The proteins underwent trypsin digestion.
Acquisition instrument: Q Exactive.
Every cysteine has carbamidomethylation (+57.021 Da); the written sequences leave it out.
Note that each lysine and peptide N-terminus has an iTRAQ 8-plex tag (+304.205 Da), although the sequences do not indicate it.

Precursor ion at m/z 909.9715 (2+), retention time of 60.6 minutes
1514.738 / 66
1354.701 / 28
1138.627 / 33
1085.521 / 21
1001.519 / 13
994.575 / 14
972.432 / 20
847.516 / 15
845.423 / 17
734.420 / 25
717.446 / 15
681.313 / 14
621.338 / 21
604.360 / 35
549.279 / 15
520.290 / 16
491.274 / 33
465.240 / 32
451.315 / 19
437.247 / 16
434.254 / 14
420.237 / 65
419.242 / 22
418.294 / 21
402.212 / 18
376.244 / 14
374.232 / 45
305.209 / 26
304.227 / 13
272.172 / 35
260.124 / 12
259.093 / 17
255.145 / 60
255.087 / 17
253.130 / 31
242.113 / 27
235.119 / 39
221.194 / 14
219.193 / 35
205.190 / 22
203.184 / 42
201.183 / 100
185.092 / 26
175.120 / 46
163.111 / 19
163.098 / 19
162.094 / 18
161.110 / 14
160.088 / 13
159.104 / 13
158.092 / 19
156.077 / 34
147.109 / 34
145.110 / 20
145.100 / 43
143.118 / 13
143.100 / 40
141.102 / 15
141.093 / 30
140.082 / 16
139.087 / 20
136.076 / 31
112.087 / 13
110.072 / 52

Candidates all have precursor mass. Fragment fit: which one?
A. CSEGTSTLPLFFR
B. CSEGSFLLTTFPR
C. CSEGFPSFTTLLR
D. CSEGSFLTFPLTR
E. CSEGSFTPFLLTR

B

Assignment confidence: very high
Interpreted peaks: 112.087 imm(R-NH3); 158.092 y1-NH3+; 175.120 y1+; 255.145 y2-NH3+; 272.172 y2+; 402.212 y3-NH3+; 419.242 y3+; 437.247 a1+; 465.240 b1+; 520.290 y4+; 621.338 y5+; 681.313 b3+; 734.420 y6+; 847.516 y7+; 972.432 b6+; 994.575 y8+; 1085.521 b7+; 1138.627 y10+; 1354.701 y12+